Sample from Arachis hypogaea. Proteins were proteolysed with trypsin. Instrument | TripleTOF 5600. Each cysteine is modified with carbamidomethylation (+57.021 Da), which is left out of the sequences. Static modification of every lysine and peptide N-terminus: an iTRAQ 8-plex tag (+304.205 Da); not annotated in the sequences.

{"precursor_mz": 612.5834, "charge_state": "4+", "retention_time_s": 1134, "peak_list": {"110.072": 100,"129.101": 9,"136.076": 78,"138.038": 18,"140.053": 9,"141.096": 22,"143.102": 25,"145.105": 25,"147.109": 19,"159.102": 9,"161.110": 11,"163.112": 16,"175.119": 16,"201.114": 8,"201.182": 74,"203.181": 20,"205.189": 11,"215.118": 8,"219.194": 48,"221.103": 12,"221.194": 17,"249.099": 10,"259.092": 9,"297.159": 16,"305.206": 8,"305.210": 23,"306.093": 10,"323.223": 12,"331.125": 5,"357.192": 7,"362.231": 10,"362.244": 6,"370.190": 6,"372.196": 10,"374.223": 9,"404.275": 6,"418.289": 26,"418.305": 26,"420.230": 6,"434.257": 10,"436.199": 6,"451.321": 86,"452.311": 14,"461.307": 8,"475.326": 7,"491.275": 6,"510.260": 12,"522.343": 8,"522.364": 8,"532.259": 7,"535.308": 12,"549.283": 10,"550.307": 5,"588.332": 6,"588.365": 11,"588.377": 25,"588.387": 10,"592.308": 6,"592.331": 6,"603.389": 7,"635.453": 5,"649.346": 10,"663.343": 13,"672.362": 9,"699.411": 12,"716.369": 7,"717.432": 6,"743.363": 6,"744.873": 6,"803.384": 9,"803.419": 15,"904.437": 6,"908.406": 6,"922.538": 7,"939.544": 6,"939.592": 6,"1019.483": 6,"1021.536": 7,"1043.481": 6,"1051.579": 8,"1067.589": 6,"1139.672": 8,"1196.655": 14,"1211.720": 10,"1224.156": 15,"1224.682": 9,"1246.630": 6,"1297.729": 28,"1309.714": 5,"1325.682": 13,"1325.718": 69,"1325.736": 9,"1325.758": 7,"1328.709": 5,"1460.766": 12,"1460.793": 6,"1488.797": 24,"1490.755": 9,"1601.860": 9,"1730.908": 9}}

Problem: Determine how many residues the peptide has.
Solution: A total of 15 residues.

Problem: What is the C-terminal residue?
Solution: It is lysine (K).

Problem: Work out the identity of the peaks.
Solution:
110.072 H immonium
451.321 y1
136.076 Y immonium
1325.718 b9
1297.729 a9
418.289 b1
588.377 y2
1488.797 b10
1196.655 b8
699.411 y3-H2O
1490.755 y10-H2O
803.384 y11-H2O^2+
1730.908 b12
1601.860 b11
1051.579 b6-NH3
922.538 b5-NH3
1460.793 a10
717.432 y3

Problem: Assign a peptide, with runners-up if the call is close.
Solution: LHLRDEAGEYLEEHK [99%]

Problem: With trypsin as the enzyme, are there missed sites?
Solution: 1 missed: after R4.

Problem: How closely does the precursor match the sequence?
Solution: The error is -0.9 ppm relative to the theoretical m/z of 612.5839.

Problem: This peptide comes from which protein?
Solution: Endoplasmin homolog (Ahy_A07g034704, A0A445CCH7), residues 251 to 265 (other genes whose proteins hold it: 1).